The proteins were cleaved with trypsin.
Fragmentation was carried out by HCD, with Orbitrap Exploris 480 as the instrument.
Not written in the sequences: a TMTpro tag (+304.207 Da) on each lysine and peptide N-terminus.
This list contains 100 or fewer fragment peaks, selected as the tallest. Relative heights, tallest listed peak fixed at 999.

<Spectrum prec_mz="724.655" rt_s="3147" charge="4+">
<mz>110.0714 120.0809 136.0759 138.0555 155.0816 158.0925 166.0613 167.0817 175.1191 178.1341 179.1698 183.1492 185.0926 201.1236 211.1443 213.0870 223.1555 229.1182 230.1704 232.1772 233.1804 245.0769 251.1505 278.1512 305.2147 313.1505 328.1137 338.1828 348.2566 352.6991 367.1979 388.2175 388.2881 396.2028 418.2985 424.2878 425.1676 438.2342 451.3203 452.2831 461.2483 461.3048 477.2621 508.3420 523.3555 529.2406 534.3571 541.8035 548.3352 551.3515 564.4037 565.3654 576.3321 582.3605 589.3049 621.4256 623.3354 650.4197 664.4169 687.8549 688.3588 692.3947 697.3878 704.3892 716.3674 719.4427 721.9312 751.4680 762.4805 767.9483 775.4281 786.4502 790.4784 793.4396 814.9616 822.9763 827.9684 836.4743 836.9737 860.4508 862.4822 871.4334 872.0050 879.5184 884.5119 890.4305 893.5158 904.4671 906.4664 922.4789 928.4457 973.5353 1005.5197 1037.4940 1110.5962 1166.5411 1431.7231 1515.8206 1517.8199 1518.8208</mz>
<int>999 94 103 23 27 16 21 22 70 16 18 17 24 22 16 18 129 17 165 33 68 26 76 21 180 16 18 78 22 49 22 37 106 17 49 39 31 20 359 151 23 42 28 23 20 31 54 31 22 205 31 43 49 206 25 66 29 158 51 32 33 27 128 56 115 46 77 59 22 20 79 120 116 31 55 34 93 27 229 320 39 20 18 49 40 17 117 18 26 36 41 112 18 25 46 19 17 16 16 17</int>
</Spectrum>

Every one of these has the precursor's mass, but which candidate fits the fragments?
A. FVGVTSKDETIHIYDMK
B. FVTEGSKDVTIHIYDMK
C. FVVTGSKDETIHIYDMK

Answer: C

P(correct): 99%
Peak identities:
* 110.07 = imm H
* 451.32 = y1
* 860.45 = y4
* 836.97 = b10^2
* 582.36 = y2
* 551.35 = b2
* 305.21 = tag ion
* 650.42 = b3
* 452.28 = b1
* 223.16 = int IH-28
* 697.39 = y3
* 786.45 = b9^2
* 893.52 = b11^2
* 790.48 = b5-18
* 973.54 = y5
* 136.08 = imm Y
* 120.08 = imm F
* 827.97 = b10-18^2
* 721.93 = b8^2
* 251.15 = int IH
* 751.47 = b4
* 664.42 = b7^2
* 1110.60 = y6
* 884.51 = b11-18^2
* 424.29 = a1
* 529.24 = int HIYD
* 692.39 = int GSKD
* 245.08 = int DE
* 548.34 = int KD
* 201.12 = int VT
* 523.36 = a2